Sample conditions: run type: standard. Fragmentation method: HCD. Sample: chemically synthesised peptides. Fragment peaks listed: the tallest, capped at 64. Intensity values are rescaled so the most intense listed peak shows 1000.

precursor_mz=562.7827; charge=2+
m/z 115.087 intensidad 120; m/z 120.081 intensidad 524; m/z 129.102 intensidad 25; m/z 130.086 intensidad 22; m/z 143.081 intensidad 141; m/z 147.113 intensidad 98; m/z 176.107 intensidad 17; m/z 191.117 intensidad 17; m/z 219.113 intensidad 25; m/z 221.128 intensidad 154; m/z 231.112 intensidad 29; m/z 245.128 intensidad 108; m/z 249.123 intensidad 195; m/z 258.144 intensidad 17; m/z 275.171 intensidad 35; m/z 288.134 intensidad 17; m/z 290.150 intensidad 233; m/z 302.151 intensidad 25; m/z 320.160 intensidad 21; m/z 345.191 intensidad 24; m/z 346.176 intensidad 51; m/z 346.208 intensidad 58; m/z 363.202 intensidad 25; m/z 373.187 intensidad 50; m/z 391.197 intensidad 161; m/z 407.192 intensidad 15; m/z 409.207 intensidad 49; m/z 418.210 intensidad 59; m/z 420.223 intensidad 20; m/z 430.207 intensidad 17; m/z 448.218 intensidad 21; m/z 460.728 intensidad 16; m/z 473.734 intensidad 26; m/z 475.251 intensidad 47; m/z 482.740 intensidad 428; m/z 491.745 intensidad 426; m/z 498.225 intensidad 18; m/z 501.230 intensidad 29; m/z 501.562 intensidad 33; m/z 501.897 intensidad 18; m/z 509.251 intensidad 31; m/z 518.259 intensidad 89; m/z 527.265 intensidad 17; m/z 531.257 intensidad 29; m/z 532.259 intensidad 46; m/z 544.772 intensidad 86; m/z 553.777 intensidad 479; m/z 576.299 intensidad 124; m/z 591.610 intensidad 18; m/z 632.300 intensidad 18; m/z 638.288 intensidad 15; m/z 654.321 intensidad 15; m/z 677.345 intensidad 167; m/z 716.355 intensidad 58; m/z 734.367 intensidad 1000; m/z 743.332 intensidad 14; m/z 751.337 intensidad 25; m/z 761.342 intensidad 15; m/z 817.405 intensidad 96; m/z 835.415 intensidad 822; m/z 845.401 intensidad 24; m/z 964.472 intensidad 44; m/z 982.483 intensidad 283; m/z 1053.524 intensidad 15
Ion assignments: 115.087 is a2, 120.081 is imm F, 129.102 is y1-H2O, 130.086 is y1-NH3, 143.081 is b2, 147.113 is y1, 191.117 is int. AF-CO, 219.113 is int. AF, 221.128 is int. FT-CO, 231.112 is int. FT-H2O, 249.123 is int. FT, 258.144 is y2-NH3, 275.171 is y2, 290.150 is b3, 302.151 is int. AFT-H2O, 320.160 is int. AFT, 346.208 is y3, 363.202 is a4, 373.187 is b4-H2O, 391.197 is b4, 407.192 is int. FTGT, 409.207 is y8-H2O^2+, 418.210 is y8^2+, 420.223 is a5, 430.207 is b5-H2O, 448.218 is b5, 475.251 is y4, 482.740 is y9-H2O^2+, 491.745 is y9^2+, 518.259 is y10-H2O^2+, 527.265 is y10^2+, 531.257 is b6-H2O, 553.777 is parent-H2O^2+, 576.299 is y5, 632.300 is b7-H2O, 677.345 is y6, 716.355 is y7-H2O, 734.367 is y7, 761.342 is b8-H2O, 817.405 is y8-H2O, 835.415 is y8, 964.472 is y9-H2O, 982.483 is y9, 1053.524 is y10
First choice: AAFTGTTEAQK
Certainty: 0.99
Elemental formula: C48H77N13O18 | Monoisotopic mass: 1123.5510 Da | Explained intensity: 91% | Neutral mass: 1123.551 Da | Residues the ladder does not order: none